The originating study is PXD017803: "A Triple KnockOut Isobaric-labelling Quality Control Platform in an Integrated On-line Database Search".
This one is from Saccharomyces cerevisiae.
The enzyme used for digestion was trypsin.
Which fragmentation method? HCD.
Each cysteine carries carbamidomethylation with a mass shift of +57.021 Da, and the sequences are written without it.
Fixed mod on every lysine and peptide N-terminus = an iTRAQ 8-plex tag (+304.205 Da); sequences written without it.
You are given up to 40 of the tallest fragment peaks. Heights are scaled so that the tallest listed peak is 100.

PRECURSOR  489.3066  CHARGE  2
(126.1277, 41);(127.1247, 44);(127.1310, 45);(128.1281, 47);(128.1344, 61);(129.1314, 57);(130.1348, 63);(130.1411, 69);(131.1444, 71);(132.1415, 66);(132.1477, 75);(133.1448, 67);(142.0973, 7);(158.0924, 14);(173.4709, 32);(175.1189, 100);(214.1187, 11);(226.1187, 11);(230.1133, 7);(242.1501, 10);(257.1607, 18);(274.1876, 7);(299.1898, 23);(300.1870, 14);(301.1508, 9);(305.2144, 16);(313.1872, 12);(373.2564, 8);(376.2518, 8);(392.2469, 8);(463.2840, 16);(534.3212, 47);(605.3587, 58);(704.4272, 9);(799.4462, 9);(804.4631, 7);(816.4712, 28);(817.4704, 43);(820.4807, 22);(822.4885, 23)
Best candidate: SAAAVVR (99%)
Elemental formula: C35[13C]7H76N13[15N]O12
Intensity explained: 26%
Protein: 3-isopropylmalate dehydratase (LEU1, P07264)
Precursor neutral mass: 976.599 Da
Peak labels:
175.12 → y1 +R
274.19 → y2 +V
373.26 → y3 +V
392.25 → b1 +S
463.28 → b2 +A
534.32 → b3 +A
605.36 → b4 +A
704.43 → b5 +V
158.09 → y1-17
257.16 → y2-17
214.12 → int(AAA)
242.15 → int(AAV)
313.19 → int(AAAV)
305.21 → tag ion